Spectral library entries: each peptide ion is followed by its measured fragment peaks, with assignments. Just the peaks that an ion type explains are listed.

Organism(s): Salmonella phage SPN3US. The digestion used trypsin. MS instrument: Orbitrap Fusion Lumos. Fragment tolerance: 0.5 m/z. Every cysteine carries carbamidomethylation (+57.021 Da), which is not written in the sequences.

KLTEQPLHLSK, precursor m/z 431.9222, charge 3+
picco 101.18: 0.17 a1
picco 110.16: 0.36 imm H
picco 129.20: 1.00 y1-H2O
picco 147.18: 0.25 y1
picco 225.25: 0.09 b2-NH3
picco 234.22: 0.25 y2
picco 326.24: 0.13 b3-NH3
picco 343.18: 0.09 b3
picco 347.48: 0.42 y3 or y6 2+
picco 426.28: 0.19 parent-H2O 3+
picco 454.26: 0.11 b4-H2O
picco 466.26: 0.09 y4-H2O
picco 467.24: 0.11 y4-NH3 or y8-H2O 2+
picco 472.24: 0.21 b4
picco 474.37: 0.08 b8 2+
picco 484.30: 0.45 y4
picco 526.80: 0.10 y9 2+
picco 565.32: 0.10 b10-H2O 2+
picco 583.32: 0.29 y10 2+
picco 597.34: 0.15 y5
picco 600.30: 0.22 b5
picco 694.36: 0.77 y6
picco 695.39: 0.17 y6 M+1
picco 951.39: 0.08 y8
Reliability: firm